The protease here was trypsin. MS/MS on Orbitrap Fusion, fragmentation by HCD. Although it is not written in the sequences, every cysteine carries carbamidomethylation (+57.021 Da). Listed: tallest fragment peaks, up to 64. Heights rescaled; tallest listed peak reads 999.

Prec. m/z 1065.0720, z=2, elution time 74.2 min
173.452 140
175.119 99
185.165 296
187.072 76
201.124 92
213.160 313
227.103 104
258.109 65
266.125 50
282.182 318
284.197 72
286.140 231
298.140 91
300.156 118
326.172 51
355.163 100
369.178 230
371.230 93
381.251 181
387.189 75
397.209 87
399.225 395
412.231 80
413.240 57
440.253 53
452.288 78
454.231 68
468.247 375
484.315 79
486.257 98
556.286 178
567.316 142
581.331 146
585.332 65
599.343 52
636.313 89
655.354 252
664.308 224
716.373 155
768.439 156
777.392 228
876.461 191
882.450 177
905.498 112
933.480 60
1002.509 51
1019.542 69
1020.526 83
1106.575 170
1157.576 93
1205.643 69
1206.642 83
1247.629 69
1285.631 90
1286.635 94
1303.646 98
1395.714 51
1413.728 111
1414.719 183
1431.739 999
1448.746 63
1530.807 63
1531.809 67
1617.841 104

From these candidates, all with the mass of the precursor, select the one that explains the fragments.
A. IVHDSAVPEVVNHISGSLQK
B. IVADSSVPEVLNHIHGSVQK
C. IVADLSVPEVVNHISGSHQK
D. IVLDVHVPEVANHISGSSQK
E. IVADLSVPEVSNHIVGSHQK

E, peptide IVADLSVPEVSNHIVGSHQK. b and y ion matches: 1 for A, 8 for B, 12 for C, 1 for D and 16 for E.

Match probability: 99%
Marked peaks: y3+ at 412.231; y5+ at 556.286; y6+ at 655.354; y7+ at 768.439; y8+ at 905.498; y9+ at 1019.542; y10+ at 1106.575; y11+ at 1205.643; y13+ at 1431.739; y13++ at 716.373; y14+ at 1530.807; y15+ at 1617.841; b2+ at 213.160; b3+ at 284.197; b4+ at 399.225; b6+ at 599.343; y9-NH3+ at 1002.509; y13-H2O+ at 1413.728; y13-NH3+ at 1414.719; b6-H2O+ at 581.331; b12-H2O+ at 1206.642; a2+ at 185.165; a4+ at 371.230; int AD at 187.072; int LS at 201.124; int PE at 227.103; int HQ at 266.125; int VAD at 286.140; int ADL at 300.156; int VPE at 326.172; int ADLS at 387.189; int PEVSNH at 664.308; y14+ 13C at 1531.809